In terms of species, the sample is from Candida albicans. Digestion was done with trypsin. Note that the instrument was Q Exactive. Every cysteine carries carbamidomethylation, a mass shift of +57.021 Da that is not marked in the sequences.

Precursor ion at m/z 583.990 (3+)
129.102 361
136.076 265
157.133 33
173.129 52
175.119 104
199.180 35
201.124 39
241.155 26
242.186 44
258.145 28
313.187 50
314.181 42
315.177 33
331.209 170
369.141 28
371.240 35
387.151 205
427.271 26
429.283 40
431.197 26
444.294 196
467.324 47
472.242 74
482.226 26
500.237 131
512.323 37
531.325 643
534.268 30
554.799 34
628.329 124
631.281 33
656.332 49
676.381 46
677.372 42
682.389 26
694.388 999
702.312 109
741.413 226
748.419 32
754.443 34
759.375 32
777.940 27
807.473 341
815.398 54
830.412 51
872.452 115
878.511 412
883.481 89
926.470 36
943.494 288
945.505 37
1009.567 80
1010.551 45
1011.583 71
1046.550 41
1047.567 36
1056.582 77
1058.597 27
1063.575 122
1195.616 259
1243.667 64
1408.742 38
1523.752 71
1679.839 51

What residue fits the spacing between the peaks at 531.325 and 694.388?
A difference of 163.063 is observed; it matches tyrosine (Y), residue mass 163.063.

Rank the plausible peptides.
1) LKPSSDIMALYSIGVR (98%)

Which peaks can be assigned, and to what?
imm(Y): 136.076
internal SI-28: 173.129
y1: 175.119
internal SI: 201.124
b2: 242.186
internal SIG: 258.145
internal KPS: 313.187
y3-17: 314.181
y3: 331.209
internal PSSD: 387.151
y4-17: 427.271
internal DIMA: 431.197
y4: 444.294
internal PSSDI: 500.237
y5: 531.325
b6: 628.329
y6-18: 676.381
y6: 694.388
b7: 741.413
y7: 807.473
b8: 872.452
y8: 878.511
b9-17: 926.470
b9: 943.494
b10: 1056.582